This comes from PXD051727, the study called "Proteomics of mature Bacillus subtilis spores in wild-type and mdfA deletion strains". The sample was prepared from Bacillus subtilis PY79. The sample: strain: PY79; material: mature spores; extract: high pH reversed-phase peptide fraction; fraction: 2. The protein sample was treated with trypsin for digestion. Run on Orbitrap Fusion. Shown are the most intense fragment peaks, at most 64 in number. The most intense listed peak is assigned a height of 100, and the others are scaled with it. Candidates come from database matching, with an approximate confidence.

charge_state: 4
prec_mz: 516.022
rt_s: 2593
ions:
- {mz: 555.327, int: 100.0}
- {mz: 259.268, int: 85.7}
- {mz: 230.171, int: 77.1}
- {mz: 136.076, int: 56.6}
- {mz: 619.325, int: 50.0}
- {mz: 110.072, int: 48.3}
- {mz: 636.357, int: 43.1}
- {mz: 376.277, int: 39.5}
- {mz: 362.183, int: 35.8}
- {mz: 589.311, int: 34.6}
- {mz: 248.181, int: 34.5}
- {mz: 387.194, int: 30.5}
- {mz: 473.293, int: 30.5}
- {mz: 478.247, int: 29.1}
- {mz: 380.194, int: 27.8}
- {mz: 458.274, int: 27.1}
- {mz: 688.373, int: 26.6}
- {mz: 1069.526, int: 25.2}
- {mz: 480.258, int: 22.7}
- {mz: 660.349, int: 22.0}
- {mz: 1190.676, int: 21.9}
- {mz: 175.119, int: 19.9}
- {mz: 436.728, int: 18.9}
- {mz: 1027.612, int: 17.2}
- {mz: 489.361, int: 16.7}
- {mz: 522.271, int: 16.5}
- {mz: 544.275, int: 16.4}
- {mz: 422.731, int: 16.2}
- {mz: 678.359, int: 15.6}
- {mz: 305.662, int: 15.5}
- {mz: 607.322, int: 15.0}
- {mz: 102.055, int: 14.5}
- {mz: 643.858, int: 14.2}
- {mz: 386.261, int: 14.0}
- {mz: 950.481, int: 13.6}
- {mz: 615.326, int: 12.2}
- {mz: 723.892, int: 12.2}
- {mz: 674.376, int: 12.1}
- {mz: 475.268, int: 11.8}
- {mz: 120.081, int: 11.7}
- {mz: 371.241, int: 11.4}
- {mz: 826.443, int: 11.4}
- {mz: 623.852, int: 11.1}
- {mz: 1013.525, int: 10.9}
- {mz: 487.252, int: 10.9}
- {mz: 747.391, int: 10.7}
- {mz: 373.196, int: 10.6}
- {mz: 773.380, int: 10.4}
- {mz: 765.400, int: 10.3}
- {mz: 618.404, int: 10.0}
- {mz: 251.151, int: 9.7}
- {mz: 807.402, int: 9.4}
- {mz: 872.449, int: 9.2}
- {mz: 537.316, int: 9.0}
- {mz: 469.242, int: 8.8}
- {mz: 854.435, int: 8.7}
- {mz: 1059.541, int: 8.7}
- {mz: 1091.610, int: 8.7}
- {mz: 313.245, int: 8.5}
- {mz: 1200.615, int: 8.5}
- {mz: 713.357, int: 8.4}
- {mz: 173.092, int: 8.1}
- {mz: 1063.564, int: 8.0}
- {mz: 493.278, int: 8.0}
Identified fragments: a1 = 102.055; immonium H = 110.072; immonium Y = 136.076; y1 = 175.119; intact tag = 230.171; b3-H2O = 362.183; y3-CH4SO = 371.241; b3 = 380.194; y4-CH4SO = 458.274; b4-H2O = 475.268; b4 = 493.278; y4 = 522.271; y5-CH4SO = 555.327; b5-H2O = 589.311; b5 = 607.322; y5 = 619.325; internal YK(+229.16)D = 636.357; b6-H2O = 660.349; b6 = 678.359; internal EYK(+229.16)D = 765.400; b7 = 807.402; y7-CH4SO = 1027.612; y7 = 1091.610; y8-CH4SO = 1190.676
Sequence: EIHLNAEYK(+229.16)DPSLM(+15.99)R, 99%
Modifications: a TMT 6/10/11-plex tag on K9 and oxidation on M14 | Molecular formula: C87[13C]4H146N23[15N]O28S | Calculated monoisotopic mass: 2060.0564 Da | Explained intensity: 51% | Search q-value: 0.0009 | Species: Bacillus subtilis